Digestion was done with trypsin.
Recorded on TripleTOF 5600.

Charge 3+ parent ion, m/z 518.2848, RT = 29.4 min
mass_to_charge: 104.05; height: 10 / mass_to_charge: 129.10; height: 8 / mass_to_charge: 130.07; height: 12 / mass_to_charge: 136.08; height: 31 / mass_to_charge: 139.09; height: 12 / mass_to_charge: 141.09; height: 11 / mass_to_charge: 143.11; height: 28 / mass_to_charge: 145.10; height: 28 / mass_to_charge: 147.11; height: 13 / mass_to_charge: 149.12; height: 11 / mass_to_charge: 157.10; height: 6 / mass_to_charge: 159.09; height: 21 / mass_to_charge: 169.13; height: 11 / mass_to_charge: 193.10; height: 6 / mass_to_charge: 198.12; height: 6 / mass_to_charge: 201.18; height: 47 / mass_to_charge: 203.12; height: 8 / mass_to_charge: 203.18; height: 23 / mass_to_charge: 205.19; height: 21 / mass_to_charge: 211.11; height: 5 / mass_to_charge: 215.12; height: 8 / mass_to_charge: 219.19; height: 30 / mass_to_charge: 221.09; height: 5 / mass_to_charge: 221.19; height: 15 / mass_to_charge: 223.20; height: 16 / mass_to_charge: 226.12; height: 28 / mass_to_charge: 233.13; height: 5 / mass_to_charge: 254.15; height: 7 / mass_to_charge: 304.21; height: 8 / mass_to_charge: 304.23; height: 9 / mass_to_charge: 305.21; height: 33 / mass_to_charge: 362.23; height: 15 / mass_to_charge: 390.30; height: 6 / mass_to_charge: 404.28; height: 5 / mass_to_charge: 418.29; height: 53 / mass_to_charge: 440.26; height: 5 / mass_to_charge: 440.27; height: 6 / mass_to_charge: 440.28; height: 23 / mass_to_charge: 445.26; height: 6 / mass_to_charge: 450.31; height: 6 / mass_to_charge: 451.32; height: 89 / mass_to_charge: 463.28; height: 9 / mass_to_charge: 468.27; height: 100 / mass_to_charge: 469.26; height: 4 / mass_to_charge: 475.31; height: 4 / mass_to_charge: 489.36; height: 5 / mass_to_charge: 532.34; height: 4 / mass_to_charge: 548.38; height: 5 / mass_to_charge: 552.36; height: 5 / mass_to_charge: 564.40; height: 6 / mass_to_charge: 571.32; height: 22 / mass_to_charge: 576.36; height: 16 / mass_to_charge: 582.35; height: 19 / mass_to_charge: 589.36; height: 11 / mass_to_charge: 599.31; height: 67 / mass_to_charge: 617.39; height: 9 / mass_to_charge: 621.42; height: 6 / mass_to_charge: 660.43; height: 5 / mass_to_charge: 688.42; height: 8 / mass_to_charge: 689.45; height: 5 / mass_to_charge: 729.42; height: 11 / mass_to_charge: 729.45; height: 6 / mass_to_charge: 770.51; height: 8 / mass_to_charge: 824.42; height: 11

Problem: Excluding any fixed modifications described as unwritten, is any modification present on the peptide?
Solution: Yes. The peptide carries the following: an iTRAQ 8-plex tag on the N-terminus and an iTRAQ 8-plex tag on K7.

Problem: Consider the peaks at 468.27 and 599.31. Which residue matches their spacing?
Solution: Spacing 131.04 -> methionine (M), residue mass 131.04.

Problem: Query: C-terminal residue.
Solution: Lysine (K)

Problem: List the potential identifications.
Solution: (+304.21)-YMPQFMK(+304.21)
Confidence: very likely, 95%

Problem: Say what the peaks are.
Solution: 451.32 (y1+ +K(+304.21)), 582.35 (y2+ +M), 729.42 (y3+ +F), 468.27 (b1+ +(+304.21)-Y), 599.31 (b2+ +M), 824.42 (b4+ +PQ), 469.26 (y5-NH3++), 440.28 (a1+), 571.32 (a2+), 104.05 (M immonium), 136.08 (Y immonium), 305.21 (whole tag)

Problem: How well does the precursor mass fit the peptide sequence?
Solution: The calculated m/z equals 518.2874; accordingly, the error equals -5.0 ppm.

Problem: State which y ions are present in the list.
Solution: y1, y2 and y3.